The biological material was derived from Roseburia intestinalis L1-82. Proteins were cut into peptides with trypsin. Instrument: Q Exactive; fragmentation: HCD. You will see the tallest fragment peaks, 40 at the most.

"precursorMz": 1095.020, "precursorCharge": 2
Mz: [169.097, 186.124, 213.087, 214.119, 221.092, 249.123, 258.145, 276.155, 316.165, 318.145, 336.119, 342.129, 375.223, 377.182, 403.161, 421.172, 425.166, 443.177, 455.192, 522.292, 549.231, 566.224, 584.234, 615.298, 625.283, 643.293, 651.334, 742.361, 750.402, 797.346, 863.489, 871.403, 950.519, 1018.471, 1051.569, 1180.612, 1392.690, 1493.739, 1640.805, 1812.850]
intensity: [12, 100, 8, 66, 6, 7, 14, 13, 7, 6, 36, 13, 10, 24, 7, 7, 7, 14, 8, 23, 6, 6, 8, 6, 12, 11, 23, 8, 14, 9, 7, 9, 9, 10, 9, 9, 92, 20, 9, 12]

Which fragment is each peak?
mz,ion
276.155,y2 +EK
375.223,y3 +V
522.292,y4 +F
651.334,y5 +E
750.402,y6 +V
863.489,y7 +L
950.519,y8 +S
1051.569,y9 +T
1180.612,y10 +E
1392.690,y12 +PD
1493.739,y13 +T
1640.805,y14 +F
1812.850,y16 +GD
214.119,b2 +NV
377.182,b3 +Y
549.231,b5 +GD
797.346,b7 +FT
258.145,y2-H2O
186.124,a2
213.087,internal-PD
221.092,internal-YG
249.123,internal-FT
336.119,internal-YGD
342.129,internal-PDE
421.172,internal-GDFT
443.177,internal-TPDE
643.293,internal-PDETSL

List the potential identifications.
1. NVYGDFTPDETSLVEFVEK (high, 99%)

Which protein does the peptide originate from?
Tail assembly chaperone (RIL182_02237, C7GBZ8), residues 108 to 126.

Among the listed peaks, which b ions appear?
b2, b3, b5 and b7.

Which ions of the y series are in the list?
y2, y3, y4, y5, y6, y7, y8, y9, y10, y12, y13, y14 and y16.